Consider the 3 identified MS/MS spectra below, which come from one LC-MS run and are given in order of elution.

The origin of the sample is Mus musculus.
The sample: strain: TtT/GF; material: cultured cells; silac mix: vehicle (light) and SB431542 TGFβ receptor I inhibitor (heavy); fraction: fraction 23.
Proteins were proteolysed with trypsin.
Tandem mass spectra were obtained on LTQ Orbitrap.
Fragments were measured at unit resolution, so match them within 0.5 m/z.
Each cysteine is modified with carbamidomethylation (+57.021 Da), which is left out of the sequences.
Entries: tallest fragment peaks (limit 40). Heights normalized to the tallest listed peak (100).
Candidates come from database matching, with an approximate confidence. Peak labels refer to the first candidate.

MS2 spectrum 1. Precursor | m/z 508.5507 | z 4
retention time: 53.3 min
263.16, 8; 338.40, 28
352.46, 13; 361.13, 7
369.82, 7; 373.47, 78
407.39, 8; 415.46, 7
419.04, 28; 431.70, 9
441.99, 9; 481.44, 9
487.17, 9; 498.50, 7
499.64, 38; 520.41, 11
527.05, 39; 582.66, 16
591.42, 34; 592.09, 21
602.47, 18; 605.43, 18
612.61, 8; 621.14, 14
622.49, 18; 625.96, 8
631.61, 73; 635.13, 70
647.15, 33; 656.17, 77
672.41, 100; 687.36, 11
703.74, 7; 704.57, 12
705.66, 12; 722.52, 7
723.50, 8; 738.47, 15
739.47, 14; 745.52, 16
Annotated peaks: 361.13 (b6^2); 373.47 (y6^2); 407.39 (y3); 441.99 (y7^2); 481.44 (b8-18^2); 498.50 (y8^2); 520.41 (y4); 527.05 (y9^2); 591.42 (y10^2); 605.43 (b5-17); 622.49 (b5); 635.13 (y16^3 or b11-18^2); 656.17 (y11^2); 705.66 (y12^2); 745.52 (y6)
Proposed peptides:
1. QVK(+6)PYVEEGLHPQIIIR(+6) (99%)
Intensity explained: 45%

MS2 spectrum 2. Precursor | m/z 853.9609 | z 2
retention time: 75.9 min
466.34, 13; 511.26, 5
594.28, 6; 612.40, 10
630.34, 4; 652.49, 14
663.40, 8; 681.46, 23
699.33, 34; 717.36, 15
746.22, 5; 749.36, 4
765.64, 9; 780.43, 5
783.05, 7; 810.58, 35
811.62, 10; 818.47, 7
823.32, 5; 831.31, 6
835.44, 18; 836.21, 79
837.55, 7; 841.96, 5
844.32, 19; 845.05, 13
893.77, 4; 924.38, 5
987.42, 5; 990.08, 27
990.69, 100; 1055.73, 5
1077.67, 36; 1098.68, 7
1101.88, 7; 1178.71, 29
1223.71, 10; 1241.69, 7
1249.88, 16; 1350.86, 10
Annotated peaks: 466.34 (y4); 511.26 (b6-18); 612.40 (b7-18); 630.34 (b7); 652.49 (y5); 699.33 (b8-18); 717.36 (b8); 765.64 (y6); 783.05 (y15^2); 836.21 (y7); 845.05 (precursor-18^2); 893.77 (y8); 924.38 (b11-18); 990.69 (y9); 1055.73 (b12); 1077.67 (y10); 1178.71 (y11); 1223.71 (b13-18); 1241.69 (b13); 1249.88 (y12); 1350.86 (y13)
Proposed peptides:
1. AATITATSPGALWGLDR(+6) (99%)
Intensity explained: 67%

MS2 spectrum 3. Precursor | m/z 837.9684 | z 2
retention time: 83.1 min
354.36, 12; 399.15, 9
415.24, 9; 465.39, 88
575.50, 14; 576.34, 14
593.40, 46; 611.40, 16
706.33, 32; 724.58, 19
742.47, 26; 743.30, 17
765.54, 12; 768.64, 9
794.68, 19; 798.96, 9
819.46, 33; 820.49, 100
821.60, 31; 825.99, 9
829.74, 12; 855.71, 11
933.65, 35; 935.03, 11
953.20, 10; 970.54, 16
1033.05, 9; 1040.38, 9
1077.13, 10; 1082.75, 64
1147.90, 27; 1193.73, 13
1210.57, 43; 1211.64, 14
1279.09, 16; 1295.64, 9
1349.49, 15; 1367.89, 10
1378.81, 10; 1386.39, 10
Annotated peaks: 465.39 (y4); 575.50 (y5-18); 593.40 (y5); 706.33 (y6); 724.58 (b7-18); 742.47 (b7); 794.68 (y14^2); 820.49 (y7); 821.60 (y7+i); 855.71 (b8); 933.65 (y8); 1082.75 (b10); 1147.90 (y10); 1193.73 (b11-17); 1210.57 (b11); 1211.64 (b11+i)
Proposed peptides:
1. SPLVMDVLNIQGVQR(+6) (99%)
Intensity explained: 66%